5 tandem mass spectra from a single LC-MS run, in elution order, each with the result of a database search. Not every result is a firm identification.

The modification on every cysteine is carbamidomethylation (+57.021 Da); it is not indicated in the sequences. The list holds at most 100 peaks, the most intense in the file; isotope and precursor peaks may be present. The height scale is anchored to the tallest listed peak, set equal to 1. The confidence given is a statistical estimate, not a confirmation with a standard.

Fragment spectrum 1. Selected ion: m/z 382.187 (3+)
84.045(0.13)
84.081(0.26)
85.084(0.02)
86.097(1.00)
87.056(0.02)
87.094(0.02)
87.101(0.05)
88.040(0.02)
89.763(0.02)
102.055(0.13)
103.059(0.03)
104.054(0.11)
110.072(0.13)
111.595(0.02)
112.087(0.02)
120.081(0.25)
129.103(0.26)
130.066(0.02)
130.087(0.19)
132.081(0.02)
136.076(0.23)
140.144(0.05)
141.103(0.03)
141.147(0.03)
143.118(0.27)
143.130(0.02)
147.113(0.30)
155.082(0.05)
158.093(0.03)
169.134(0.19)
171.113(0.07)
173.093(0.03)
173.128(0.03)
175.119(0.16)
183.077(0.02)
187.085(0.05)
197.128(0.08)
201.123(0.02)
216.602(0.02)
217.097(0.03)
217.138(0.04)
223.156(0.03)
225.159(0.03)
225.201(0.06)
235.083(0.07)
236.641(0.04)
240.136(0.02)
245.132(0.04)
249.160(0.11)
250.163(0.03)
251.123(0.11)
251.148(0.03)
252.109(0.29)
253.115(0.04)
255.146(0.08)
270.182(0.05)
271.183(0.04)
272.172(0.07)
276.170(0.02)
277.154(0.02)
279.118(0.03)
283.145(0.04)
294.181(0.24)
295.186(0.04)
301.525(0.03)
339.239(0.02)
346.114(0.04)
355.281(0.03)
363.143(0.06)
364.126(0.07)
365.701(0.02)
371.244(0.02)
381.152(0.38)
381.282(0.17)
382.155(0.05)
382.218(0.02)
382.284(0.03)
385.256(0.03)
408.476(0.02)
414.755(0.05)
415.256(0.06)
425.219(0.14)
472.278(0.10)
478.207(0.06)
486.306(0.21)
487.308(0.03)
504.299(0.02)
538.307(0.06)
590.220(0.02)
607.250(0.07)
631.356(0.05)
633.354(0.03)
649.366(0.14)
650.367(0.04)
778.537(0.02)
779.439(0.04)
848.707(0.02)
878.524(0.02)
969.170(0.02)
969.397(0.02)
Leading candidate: NHEPEIMFK
Assignment confidence: firm, 99%
Modified residues: none | Theoretical neutral mass: 1143.5383 Da
Labelled peaks: 86.097 imm. L/I | 147.113 y(1) | 252.109 b(2) | 84.081 imm. K-NH3 | 129.103 y(1)-H2O | 120.081 imm. F | 294.181 y(2) | 130.087 y(1)-NH3 | 425.219 y(3) | 84.045 imm. E-H2O | 102.055 imm. E | 110.072 imm. H | 104.054 imm. M | 251.123 MF-CO internal | 607.250 b(5) | 235.083 b(2)-NH3 | 364.126 b(3)-NH3 | 538.307 y(4) | 363.143 b(3)-H2O | 478.207 b(4) | 87.101 imm. L/I isotope | 245.132 IM internal | 217.138 IM-CO internal | 295.186 y(2) isotope | 253.115 b(2) isotope | 103.059 imm. E isotope | 279.118 MF internal | 276.170 y(2)-H2O | 277.154 y(2)-NH3 | 87.056 a(1) | 85.084 imm. K-NH3 isotope | 590.220 b(5)-NH3

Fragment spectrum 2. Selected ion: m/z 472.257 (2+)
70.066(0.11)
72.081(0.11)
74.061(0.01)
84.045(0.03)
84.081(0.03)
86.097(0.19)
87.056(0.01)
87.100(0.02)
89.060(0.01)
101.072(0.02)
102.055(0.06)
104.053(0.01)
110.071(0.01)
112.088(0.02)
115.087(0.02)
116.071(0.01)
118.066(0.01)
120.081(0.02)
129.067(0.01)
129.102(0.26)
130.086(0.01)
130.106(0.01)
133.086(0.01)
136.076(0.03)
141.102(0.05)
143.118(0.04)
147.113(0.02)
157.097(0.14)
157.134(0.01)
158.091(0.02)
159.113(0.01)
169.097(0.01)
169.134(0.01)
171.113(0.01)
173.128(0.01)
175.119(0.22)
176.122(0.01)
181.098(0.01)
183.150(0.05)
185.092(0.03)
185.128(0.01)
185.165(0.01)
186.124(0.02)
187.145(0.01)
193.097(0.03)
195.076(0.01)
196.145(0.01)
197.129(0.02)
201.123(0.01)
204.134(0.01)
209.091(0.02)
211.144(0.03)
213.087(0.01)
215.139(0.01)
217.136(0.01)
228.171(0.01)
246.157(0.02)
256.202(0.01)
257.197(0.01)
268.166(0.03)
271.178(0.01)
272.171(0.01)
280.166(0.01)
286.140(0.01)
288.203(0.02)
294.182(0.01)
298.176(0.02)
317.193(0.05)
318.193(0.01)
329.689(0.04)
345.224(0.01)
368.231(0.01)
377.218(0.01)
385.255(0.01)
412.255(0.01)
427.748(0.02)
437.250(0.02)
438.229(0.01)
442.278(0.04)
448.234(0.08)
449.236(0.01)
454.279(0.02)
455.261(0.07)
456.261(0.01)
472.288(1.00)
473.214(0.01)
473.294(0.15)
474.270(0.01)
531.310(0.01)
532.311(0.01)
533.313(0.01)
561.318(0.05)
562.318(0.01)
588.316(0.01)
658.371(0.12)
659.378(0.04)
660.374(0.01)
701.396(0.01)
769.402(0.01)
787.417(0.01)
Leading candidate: GVEPLMAAR
Assignment confidence: firm, 99%
Modified residues: none | Theoretical neutral mass: 942.4957 Da
Labelled peaks: 129.102 a(2) | 175.119 y(1) | 86.097 imm. L/I | 157.097 b(2) | 658.371 y(6) | 72.081 imm. V | 70.066 imm. P | 448.234 y(4) | 102.055 imm. E | 183.150 PL-CO internal | 317.193 y(3) | 561.318 y(5) | 659.378 y(6) isotope | 329.689 y(6)^2+ | 211.144 PL internal | 84.045 imm. E-H2O | 158.091 y(1)-NH3 | 246.157 y(2) | 87.100 imm. L/I isotope | 112.088 imm. R-NH3 | 787.417 y(7) | 449.236 y(4) isotope | 176.122 y(1) isotope | 130.106 a(2) isotope | 286.140 b(3) | 318.193 y(3) isotope | 562.318 y(5) isotope | 104.053 imm. M

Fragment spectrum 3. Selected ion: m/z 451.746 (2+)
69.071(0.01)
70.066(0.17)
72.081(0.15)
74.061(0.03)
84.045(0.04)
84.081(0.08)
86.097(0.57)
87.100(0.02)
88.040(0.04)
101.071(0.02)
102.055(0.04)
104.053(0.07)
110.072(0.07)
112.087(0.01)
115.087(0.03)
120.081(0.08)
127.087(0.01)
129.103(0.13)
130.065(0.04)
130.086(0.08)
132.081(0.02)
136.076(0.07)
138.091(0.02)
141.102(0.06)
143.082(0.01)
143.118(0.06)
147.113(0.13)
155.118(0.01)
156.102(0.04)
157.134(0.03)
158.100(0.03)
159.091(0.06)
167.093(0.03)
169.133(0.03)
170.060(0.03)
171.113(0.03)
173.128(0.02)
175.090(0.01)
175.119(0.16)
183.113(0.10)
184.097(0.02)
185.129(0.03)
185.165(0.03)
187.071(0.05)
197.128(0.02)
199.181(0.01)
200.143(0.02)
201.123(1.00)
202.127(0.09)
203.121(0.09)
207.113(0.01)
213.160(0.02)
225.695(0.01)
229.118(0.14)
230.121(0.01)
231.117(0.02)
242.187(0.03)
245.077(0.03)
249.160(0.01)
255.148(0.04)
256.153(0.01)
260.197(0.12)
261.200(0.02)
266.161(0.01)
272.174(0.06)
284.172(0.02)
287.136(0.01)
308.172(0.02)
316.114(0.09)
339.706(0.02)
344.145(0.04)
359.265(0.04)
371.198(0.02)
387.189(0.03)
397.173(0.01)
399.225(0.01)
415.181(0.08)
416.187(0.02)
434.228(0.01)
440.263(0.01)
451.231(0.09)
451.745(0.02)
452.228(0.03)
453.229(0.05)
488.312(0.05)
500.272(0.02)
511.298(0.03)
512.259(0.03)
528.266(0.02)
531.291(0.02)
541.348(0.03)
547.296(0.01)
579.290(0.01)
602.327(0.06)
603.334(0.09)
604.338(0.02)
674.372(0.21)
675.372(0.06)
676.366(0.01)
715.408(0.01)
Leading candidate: DLADEVLK
Assignment confidence: firm, 99%
Modified residues: none | Theoretical neutral mass: 901.4757 Da
Labelled peaks: 201.123 a(2) | 86.097 imm. L/I | 674.372 y(6) | 72.081 imm. V | 229.118 b(2) | 147.113 y(1) | 129.103 y(1)-H2O | 260.197 y(2) | 316.114 ADE internal | 202.127 a(2) isotope | 603.334 y(5) | 130.086 y(1)-NH3 | 415.181 b(4) | 84.081 imm. K-NH3 | 675.372 y(6) isotope | 187.071 AD internal | 488.312 y(4) | 344.145 DEV internal | 84.045 imm. E-H2O | 359.265 y(3) | 102.055 imm. E | 88.040 a(1) | 185.129 LA internal | 245.077 DE internal | 185.165 VL-CO internal | 242.187 y(2)-H2O | 157.134 LA-CO internal | 387.189 a(4) | 87.100 imm. L/I isotope | 604.338 y(5) isotope | 416.187 b(4) isotope | 213.160 VL internal | 451.745 precursor^2+ | 261.200 y(2) isotope | 230.121 b(2) isotope | 397.173 b(4)-H2O

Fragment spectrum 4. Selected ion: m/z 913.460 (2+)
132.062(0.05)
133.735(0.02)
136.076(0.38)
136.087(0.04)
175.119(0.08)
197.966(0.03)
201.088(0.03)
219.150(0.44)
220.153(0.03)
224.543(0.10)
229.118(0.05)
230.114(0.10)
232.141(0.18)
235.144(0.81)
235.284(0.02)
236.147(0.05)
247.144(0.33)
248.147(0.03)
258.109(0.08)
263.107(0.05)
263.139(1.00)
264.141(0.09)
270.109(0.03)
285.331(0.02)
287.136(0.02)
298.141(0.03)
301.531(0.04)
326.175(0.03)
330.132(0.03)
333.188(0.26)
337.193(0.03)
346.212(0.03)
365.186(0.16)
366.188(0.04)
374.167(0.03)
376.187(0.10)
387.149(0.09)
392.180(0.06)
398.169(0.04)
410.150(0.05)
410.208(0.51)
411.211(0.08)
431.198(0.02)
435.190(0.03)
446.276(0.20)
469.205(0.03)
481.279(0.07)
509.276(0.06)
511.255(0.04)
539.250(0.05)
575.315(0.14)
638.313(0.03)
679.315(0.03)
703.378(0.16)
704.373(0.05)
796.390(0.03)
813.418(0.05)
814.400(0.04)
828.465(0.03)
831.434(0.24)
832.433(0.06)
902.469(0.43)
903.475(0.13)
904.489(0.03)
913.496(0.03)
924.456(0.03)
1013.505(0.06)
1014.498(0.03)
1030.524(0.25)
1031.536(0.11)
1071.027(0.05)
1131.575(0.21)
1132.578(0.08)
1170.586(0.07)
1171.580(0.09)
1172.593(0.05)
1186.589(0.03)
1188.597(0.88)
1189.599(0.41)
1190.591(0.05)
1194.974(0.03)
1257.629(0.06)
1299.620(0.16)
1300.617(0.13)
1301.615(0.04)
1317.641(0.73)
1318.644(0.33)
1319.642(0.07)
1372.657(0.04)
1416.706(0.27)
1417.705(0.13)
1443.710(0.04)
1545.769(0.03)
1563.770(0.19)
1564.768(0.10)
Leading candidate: YVFVEGTQAQQELTGR
Assignment confidence: firm, 99%
Modified residues: none | Theoretical neutral mass: 1824.9006 Da
Labelled peaks: 263.139 b(2) | 1188.597 y(11) | 235.144 a(2) | 1317.641 y(12) | 410.208 b(3) | 219.150 VF-CO internal | 902.469 y(8) | 1189.599 y(11) isotope | 136.076 imm. Y | 247.144 VF internal | 1318.644 y(12) isotope | 1416.706 y(13) | 333.188 y(3) | 1030.524 y(9) | 831.434 y(7) | 1131.575 y(10) | 446.276 y(4) | 1563.770 y(14) | 232.141 y(2) | 1299.620 y(12)-H2O | 703.378 y(6) | 575.315 y(5) | 903.475 y(8) isotope | 1417.705 y(13) isotope | 1300.617 y(12)-H2O isotope | 1031.536 y(9) isotope | 230.114 TQ internal | 1564.768 y(14) isotope | 376.187 FVE internal | 1171.580 y(11)-NH3 | 264.141 b(2) isotope | 175.119 y(1) | 411.211 b(3) isotope | 258.109 QE internal | 1132.578 y(10) isotope | 481.279 a(4) | 1319.642 y(12) 2nd isotope | 1170.586 y(11)-H2O | 509.276 b(4) | 1013.505 y(9)-NH3 | 832.433 y(7) isotope | 229.118 VE internal | 1172.593 y(11)-NH3 isotope | 813.418 y(7)-H2O | 236.147 a(2) isotope | 1301.615 y(12)-H2O 2nd isotope | 814.400 y(7)-NH3 | 346.212 VFV internal | 1545.769 y(14)-H2O | 796.390 b(7) | 220.153 VF-CO internal isotope | 638.313 b(5) | 248.147 VF internal isotope | 924.456 b(8) | 287.136 GTQ internal

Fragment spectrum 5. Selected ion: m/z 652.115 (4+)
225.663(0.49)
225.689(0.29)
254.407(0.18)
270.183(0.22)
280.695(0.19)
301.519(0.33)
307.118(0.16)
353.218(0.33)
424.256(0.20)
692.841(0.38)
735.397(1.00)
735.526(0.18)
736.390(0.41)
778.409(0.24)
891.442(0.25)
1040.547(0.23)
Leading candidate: GLVTVLGALVQAVSGEAPHAPGPAHTR
Assignment confidence: tentative, 60%
Other candidates: anything else, tentative, 40%
Labelled peaks: 735.397 y(7) | 692.841 y(14)^2+ | 353.218 b(4)-H2O | 1040.547 y(10) | 270.183 b(3)

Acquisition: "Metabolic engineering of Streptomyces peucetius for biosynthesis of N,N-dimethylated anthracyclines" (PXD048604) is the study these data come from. Material from Streptomyces peucetius subsp. caesius was analysed. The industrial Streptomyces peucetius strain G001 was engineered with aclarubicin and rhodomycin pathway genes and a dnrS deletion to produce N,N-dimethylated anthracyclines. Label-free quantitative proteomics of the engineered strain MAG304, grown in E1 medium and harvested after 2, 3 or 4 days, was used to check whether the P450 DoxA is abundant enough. Digestion of the proteins employed trypsin. Recorded with HCD fragmentation (instrument: Q Exactive HF).